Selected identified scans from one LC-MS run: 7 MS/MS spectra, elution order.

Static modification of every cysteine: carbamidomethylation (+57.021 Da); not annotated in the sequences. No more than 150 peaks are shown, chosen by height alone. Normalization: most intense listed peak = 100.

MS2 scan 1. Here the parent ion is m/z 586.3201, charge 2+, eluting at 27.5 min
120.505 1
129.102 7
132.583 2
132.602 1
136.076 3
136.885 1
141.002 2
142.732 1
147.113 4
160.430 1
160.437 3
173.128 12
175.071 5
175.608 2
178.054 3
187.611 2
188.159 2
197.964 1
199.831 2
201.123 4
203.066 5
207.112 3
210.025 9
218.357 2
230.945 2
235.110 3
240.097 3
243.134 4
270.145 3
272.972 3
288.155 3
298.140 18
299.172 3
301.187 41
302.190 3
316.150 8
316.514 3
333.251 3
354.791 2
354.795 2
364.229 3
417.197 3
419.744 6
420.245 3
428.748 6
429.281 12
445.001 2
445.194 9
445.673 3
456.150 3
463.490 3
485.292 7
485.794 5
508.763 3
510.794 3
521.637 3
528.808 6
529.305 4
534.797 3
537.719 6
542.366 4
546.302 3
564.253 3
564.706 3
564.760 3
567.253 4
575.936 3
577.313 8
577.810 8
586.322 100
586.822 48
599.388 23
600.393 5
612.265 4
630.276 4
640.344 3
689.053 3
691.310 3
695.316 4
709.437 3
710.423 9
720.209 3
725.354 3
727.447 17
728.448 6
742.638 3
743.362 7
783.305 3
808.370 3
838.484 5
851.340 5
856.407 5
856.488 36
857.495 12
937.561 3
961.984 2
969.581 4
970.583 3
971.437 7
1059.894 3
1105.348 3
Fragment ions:
mz,ion
147.11,y1+
301.19,y3+
429.28,y4+
542.37,y5+
599.39,y6+
727.45,y7+
364.23,y7++
856.49,y8+
428.75,y8++
969.58,y9+
485.29,y9++
528.81,y10++
203.07,b2+
316.15,b3+
445.19,b4+
630.28,b6+
743.36,b7+
129.10,y1-H2O+
710.42,y7-NH3+
838.48,y8-H2O+
419.74,y8-H2O++
298.14,b3-H2O+
612.27,b6-H2O+
725.35,b7-H2O+
175.07,a2+
288.16,a3+
417.20,a4+
577.31,parent-H2O++
577.81,parent-NH3++
586.32,parent++
173.13,int(SI-CO)
201.12,int(SI)
243.13,int(IE)
299.17,int(QGL)
302.19,y3+ M+1
420.25,y8-H2O++ M+1
485.79,y9++ M+1
529.31,y10++ M+1
586.82,parent++ M+1
600.39,y6+ M+1
728.45,y7+ M+1
857.50,y8+ M+1
970.58,y9+ M+1
Proposed peptides:
* DSIEQGLKPGK (very strong)
Modifications: none

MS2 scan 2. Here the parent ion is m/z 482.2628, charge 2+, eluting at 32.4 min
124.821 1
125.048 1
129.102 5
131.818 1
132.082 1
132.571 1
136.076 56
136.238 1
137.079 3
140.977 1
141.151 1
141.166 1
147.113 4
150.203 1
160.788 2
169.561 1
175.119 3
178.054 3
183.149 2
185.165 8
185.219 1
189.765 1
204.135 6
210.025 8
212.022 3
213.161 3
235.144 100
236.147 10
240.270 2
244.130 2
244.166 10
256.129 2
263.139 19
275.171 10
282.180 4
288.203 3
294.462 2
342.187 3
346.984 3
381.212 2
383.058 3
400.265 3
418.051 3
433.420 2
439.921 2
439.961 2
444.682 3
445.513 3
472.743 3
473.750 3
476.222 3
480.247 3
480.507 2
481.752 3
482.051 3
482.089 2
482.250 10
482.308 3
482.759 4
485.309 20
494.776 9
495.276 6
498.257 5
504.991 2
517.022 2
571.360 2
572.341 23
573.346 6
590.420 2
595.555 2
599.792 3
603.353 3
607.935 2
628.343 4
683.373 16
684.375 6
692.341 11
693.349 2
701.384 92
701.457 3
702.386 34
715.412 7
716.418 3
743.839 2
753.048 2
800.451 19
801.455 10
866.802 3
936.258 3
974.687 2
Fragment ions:
mz,ion
147.11,y1+
204.14,y2+
275.17,y3+
485.31,y5+
572.34,y6+
701.38,y7+
800.45,y8+
263.14,b2+
129.10,y1-H2O+
683.37,y7-H2O+
342.19,y7-H2O++
235.14,a2+
473.75,parent-NH3++
282.18,int(PLA)
136.08,imm Y
137.08,imm Y M+1
236.15,a2+ M+1
573.35,y6+ M+1
684.38,y7-H2O+ M+1
702.39,y7+ M+1
801.46,y8+ M+1
Proposed peptides:
* YVESPLAGK (very strong)
Modifications: none

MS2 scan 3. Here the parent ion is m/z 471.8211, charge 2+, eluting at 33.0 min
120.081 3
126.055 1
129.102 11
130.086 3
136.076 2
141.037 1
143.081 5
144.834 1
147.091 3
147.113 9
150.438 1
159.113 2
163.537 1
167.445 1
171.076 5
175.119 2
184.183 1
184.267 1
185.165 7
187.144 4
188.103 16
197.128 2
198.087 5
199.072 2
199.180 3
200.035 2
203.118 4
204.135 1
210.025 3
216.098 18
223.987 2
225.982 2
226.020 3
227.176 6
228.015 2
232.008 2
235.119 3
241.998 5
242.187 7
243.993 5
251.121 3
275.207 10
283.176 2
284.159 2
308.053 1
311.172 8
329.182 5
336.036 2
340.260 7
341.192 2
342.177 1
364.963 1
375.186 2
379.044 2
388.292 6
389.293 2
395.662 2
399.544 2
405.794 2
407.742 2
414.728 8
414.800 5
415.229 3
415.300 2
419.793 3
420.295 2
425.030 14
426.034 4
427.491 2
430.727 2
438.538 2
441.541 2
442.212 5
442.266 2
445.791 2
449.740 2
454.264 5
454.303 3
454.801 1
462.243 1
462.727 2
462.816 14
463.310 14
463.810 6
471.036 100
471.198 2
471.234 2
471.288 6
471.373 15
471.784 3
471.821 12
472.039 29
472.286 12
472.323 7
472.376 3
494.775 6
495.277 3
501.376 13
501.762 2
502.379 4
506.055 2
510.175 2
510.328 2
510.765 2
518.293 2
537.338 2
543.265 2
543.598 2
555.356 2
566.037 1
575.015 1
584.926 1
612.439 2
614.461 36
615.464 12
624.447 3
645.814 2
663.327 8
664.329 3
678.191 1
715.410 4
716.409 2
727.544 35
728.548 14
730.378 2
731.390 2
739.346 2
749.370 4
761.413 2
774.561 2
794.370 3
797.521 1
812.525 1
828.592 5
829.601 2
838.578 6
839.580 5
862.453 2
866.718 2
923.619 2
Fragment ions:
mz,ion
147.11,y1+
275.21,y2+
388.29,y3+
501.38,y4+
614.46,y5+
727.54,y6+
828.59,y7+
414.80,y7++
216.10,b2+
329.18,b3+
442.27,b4+
555.36,b5+
129.10,y1-H2O+
130.09,y1-NH3+
405.79,y7-H2O++
198.09,b2-H2O+
199.07,b2-NH3+
311.17,b3-H2O+
537.34,b5-H2O+
188.10,a2+
462.82,parent-H2O++
463.31,parent-NH3++
471.82,parent++
199.18,int(II-CO)
227.18,int(II)
242.19,int(IK)
340.26,int(IIL)
389.29,y3+ M+1
415.30,y7++ M+1
463.81,parent-NH3++ M+1
472.32,parent++ M+1
502.38,y4+ M+1
615.46,y5+ M+1
728.55,y6+ M+1
829.60,y7+ M+1
Proposed peptides:
* NTIILIKK (very strong)
Modifications: none

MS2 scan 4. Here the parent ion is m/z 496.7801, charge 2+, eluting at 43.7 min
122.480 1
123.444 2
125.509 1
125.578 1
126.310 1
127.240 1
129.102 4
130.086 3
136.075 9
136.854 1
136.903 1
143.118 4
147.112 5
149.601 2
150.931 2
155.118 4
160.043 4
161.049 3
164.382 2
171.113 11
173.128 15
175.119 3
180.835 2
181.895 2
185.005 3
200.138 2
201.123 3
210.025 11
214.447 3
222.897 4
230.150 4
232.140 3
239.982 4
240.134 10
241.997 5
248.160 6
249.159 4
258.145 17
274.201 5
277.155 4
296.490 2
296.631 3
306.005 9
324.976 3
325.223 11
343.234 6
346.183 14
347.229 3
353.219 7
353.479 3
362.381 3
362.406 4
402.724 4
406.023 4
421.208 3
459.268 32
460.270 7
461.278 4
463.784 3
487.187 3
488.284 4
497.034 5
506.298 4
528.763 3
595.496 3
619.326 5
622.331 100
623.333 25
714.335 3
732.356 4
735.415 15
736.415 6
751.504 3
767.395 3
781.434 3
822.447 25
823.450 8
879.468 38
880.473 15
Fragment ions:
mz,ion
175.12,y1+
232.14,y2+
346.18,y3+
459.27,y4+
622.33,y5+
735.42,y6+
822.45,y7+
879.47,y8+
171.11,b2+
258.15,b3+
402.72,y7-H2O++
240.13,b3-H2O+
353.22,b4-H2O+
143.12,a2+
230.15,a3+
173.13,int(SI-CO)
201.12,int(SI)
249.16,int(IY-CO)
277.16,int(IY)
421.21,int(GSIY)
136.08,imm Y
460.27,y4+ M+1
461.28,y4+ M+2
623.33,y5+ M+1
736.42,y6+ M+1
823.45,y7+ M+1
880.47,y8+ M+1
Proposed peptides:
* LGSIYINGR (very strong)
Modifications: none

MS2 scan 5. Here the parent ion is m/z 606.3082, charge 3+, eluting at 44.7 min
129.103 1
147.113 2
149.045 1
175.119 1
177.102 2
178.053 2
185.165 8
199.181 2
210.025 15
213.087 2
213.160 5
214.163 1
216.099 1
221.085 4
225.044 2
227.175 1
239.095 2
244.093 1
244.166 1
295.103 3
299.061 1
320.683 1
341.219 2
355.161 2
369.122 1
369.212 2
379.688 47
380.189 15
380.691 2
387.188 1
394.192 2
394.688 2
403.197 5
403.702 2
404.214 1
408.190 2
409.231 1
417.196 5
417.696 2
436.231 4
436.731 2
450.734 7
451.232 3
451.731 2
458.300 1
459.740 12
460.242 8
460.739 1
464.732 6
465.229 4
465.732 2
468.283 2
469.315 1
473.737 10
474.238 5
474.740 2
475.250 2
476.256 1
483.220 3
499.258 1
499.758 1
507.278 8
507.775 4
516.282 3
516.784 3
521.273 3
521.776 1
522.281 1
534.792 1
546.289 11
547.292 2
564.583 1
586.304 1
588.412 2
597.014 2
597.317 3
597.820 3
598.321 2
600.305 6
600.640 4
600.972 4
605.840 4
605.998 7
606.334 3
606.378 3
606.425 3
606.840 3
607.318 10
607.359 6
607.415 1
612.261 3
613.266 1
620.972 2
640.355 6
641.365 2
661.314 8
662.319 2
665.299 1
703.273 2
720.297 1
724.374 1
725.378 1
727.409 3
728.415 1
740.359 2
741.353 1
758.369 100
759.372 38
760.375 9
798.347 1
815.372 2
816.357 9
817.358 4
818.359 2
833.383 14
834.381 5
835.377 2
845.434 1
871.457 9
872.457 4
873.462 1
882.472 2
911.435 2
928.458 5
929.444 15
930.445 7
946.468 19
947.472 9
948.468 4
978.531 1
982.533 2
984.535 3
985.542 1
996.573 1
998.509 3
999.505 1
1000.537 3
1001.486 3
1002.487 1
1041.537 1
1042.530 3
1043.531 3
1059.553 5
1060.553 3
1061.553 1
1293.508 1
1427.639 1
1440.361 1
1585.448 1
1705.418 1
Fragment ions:
mz,ion
147.11,y1+
404.21,y3+
475.25,y4+
546.29,y5+
661.31,y6+
758.37,y7+
379.69,y7++
871.46,y8+
436.23,y8++
984.54,y9+
244.09,b2+
720.30,b7+
833.38,b8+
417.20,b8++
946.47,b9+
473.74,b9++
1059.55,b10+
129.10,y1-H2O+
387.19,y3-NH3+
740.36,y7-H2O+
597.82,y12-NH3++
703.27,b7-NH3+
815.37,b8-H2O+
816.36,b8-NH3+
408.19,b8-H2O++
882.47,b9-CH4SO+
928.46,b9-H2O+
929.44,b9-NH3+
464.73,b9-H2O++
1041.54,b10-H2O+
1042.53,b10-NH3+
521.27,b10-H2O++
216.10,a2+
600.31,parent-H2O+++
199.18,int(II-CO)
213.09,int(PD)
227.18,int(II)
341.22,int(GGII)
355.16,int(PDAA)
483.22,int(PDAAQ)
612.26,int(PDAAQE)
380.19,y7++ M+1
380.69,y7++ M+2
417.70,b8++ M+1
436.73,y8++ M+1
465.23,b9-H2O++ M+1
465.73,b9-H2O++ M+2
474.24,b9++ M+1
474.74,b9++ M+2
521.78,b10-H2O++ M+1
522.28,b10-H2O++ M+2
547.29,y5+ M+1
598.32,y12-NH3++ M+1
600.64,parent-H2O+++ M+1
600.97,parent-H2O+++ M+2
613.27,int(PDAAQE) M+1
662.32,y6+ M+1
759.37,y7+ M+1
760.38,y7+ M+2
817.36,b8-NH3+ M+1
818.36,b8-NH3+ M+2
834.38,b8+ M+1
835.38,b8+ M+2
872.46,y8+ M+1
873.46,y8+ M+2
930.45,b9-NH3+ M+1
947.47,b9+ M+1
948.47,b9+ M+2
985.54,y9+ M+1
1043.53,b10-NH3+ M+1
1060.55,b10+ M+1
1061.55,b10+ M+2
Proposed peptides:
* QDM[Oxidation]SKGGIIIPDAAQEK (very strong)
Modifications: oxidation on M3

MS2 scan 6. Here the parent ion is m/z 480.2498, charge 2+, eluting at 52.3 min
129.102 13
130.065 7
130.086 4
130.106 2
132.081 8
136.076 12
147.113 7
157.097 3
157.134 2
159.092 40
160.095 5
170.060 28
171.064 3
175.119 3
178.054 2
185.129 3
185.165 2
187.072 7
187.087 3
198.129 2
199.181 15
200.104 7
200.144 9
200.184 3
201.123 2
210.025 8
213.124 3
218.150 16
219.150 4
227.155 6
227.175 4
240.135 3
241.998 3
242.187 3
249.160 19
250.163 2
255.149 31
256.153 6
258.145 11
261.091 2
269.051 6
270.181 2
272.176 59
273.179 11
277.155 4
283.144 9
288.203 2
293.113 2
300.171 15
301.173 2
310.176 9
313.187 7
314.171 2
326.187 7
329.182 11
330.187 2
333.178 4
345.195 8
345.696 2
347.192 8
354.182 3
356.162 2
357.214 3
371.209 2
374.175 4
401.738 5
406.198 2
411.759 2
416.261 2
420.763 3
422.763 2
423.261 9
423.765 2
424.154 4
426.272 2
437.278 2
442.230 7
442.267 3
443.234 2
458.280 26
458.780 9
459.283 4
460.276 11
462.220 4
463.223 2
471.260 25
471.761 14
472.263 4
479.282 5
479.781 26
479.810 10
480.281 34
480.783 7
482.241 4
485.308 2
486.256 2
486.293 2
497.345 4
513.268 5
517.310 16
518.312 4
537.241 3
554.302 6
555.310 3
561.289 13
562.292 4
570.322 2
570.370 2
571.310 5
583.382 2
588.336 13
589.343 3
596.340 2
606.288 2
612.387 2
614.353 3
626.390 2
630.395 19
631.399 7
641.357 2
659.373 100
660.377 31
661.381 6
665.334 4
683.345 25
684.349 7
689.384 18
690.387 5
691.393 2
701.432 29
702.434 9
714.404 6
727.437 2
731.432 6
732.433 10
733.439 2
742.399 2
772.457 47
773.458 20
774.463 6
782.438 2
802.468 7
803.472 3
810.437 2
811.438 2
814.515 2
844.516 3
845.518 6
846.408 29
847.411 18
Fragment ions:
mz,ion
147.11,y1+
310.18,y2+
423.26,y3+
554.30,y4+
683.35,y5+
846.41,y6+
277.16,b2+
406.20,b3+
537.24,b4+
129.10,y1-H2O+
130.09,y1-NH3+
665.33,y5-H2O+
249.16,a2+
136.08,imm Y
130.11,y1-H2O+ M+1
250.16,a2+ M+1
555.31,y4+ M+1
684.35,y5+ M+1
847.41,y6+ M+1
Proposed peptides:
* IYEMLYK (strong)
Modifications: none
Probable co-eluting peptide: WLAQIEAK [z=2] - y2+ 218.15, b2+ 300.17, y3+ 347.19, b3+ 371.21, y4+ 460.28, y5+ 588.34, y6+ 659.37, y7+ 772.46

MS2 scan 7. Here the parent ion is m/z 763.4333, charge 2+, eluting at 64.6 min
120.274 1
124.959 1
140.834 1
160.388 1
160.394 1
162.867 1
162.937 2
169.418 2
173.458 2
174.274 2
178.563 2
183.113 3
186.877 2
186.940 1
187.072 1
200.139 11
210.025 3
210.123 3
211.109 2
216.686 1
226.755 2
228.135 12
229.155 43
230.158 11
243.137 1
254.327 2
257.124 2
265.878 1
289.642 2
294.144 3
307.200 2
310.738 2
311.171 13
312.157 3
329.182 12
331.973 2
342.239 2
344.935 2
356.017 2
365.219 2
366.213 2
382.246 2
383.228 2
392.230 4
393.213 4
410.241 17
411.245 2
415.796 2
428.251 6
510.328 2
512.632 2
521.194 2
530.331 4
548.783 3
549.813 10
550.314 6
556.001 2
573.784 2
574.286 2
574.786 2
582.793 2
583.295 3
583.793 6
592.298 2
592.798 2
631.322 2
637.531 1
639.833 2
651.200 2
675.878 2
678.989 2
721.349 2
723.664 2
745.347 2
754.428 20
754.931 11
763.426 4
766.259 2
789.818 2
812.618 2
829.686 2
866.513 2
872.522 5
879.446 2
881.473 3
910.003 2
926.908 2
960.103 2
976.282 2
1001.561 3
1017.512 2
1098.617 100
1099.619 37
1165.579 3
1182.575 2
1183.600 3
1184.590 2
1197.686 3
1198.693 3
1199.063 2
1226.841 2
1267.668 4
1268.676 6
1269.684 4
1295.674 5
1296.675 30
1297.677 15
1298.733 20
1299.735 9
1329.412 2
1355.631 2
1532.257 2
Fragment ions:
mz,ion
530.33,y5+
872.52,y9+
1001.56,y10+
1098.62,y11+
549.81,y11++
1197.69,y12+
1298.73,y13+
228.14,b2+
329.18,b3+
428.25,b4+
210.12,b2-H2O+
211.11,b2-NH3+
311.17,b3-H2O+
312.16,b3-NH3+
410.24,b4-H2O+
200.14,a2+
754.43,parent-H2O++
187.07,int(EG)
411.25,b4-H2O+ M+1
550.31,y11++ M+1
754.93,parent-H2O++ M+1
1099.62,y11+ M+1
1198.69,y12+ M+1
1299.74,y13+ M+1
Proposed peptides:
* QVTVPEGATILQAAK (strong)
Modifications: none

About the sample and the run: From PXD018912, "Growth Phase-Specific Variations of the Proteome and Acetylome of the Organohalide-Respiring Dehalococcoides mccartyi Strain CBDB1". The sample derives from Dehalococcoides mccartyi CBDB1. Urea lysis with freeze/thaw and sonication, DTT/IAA, trypsin digestion, C18 desalting; acetyl-lysine peptides enriched with PTMScan antibody beads; nanoLC C18 100 min gradient, Orbitrap Fusion or Q Exactive HF, HCD data-dependent acquisition. Conditions of this sample: strain: CBDB1; material: cells; medium: carbonate-buffered synthetic medium with acetate, hydrogen and 1,2,3-trichlorobenzene. Proteins were subjected to digestion with trypsin.